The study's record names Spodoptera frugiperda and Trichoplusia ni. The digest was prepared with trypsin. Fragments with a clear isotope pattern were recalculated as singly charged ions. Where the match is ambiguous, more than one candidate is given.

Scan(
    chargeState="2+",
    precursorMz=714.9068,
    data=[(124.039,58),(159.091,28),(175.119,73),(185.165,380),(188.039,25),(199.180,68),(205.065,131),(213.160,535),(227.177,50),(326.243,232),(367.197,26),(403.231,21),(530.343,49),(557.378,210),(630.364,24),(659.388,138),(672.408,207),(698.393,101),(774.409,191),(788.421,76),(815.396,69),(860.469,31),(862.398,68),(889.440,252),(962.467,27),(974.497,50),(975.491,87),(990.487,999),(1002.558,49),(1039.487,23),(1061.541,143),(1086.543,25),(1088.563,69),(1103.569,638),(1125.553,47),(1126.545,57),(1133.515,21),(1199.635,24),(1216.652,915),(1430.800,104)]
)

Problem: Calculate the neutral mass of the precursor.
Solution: Result 1427.799 Da; calc: (m/z − 1.00728) × 2.

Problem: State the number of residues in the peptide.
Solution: 12 residues.

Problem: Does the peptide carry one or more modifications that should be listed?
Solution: Modifications to report: none.

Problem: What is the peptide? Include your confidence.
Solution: IVLLTDDEINRK (prob. 99%)

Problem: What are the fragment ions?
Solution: 185.165 = a(2), 199.180 = int(LL-CO), 213.160 = b(2), 227.177 = int(LL), 326.243 = b(3), 530.343 = y(4), 659.388 = y(5), 774.409 = y(6), 889.440 = y(7), 990.487 = y(8), 1086.543 = y(9)-NH3, 1103.569 = y(9), 1199.635 = y(10)-NH3, 1216.652 = y(10)

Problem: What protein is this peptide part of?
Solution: Protein DIS3 homolog (LOC113500872, A0A7E5WAB7, Trichoplusia ni), residues 171 to 182.